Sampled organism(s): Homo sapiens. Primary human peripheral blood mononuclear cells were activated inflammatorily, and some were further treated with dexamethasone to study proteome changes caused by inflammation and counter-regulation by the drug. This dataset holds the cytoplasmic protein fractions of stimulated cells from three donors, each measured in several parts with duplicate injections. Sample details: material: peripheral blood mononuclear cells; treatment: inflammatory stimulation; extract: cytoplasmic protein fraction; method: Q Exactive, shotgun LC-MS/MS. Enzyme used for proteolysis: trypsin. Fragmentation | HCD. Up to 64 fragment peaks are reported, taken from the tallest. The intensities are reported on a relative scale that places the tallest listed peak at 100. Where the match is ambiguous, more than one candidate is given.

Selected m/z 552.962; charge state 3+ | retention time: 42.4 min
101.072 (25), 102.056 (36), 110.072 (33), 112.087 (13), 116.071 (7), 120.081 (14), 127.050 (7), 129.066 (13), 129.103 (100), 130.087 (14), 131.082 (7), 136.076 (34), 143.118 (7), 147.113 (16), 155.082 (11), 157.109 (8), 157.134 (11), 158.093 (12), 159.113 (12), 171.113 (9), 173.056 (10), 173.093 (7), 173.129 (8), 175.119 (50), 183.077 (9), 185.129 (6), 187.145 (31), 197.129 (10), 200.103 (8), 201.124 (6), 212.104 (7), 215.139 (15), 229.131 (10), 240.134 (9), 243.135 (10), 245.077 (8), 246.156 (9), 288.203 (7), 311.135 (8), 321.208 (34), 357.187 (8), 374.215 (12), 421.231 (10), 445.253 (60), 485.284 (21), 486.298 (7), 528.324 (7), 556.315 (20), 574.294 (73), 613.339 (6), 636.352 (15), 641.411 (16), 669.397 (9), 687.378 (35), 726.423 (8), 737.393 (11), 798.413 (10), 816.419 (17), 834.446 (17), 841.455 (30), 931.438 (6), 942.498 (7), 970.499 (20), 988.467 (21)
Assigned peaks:
mz,ion
574.294,y(5)
445.253,y(4)
175.119,y(1)
102.056,imm. E
687.378,y(6)
841.455,b(8)
101.072,imm. Q
988.467,y(9)
485.284,b(4)
970.499,b(9)
556.315,b(5)
816.419,y(7)
641.411,a(6)
215.139,int(EL-CO)
112.087,imm. R-NH3
158.093,y(1)-NH3
374.215,y(3)
157.134,int(AL-CO)
229.131,y(2)-NH3
798.413,y(7)-H2O
421.231,b(8)^2+
173.056,int(GD)
243.135,int(EL)
171.113,int(LG)
246.156,y(2)
669.397,b(6)
726.423,b(7)
357.187,y(3)-NH3
157.109,y(1)-H2O
245.077,int(DE)
200.103,int(AQ)
528.324,a(5)
942.498,a(9)
143.118,int(LG-CO)
931.438,y(8)
185.129,int(AL)
Top hit: RKAEALGDELEAQAR
How sure: 99%
Competing matches: none
Chemical formula: C68H117N23O25 | Theoretical neutral mass: 1655.8591 Da | Bond coverage: 11 of 14 | Protein match: Coiled-coil domain-containing protein 88B (CCDC88B, A6NC98) | Protein's organism: Homo sapiens | Order taken from the database: R1-E4